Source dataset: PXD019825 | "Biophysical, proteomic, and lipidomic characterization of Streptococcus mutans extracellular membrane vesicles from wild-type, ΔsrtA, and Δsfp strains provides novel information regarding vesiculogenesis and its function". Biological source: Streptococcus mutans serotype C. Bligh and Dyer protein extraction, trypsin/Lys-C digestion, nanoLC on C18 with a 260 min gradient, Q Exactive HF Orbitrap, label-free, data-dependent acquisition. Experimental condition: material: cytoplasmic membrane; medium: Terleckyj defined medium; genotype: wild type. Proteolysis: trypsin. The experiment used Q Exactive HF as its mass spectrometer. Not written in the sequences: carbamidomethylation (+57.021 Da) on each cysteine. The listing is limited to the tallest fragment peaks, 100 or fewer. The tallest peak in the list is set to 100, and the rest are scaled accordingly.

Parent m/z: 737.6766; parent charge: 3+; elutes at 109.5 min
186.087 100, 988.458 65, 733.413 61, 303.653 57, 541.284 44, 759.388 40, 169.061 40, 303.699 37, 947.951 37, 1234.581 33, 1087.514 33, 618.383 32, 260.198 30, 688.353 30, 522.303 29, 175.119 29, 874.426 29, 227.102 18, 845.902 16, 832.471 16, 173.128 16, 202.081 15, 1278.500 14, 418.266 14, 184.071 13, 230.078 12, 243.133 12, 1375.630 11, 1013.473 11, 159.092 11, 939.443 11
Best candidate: unknown
Measured neutral mass: 2210.008 Da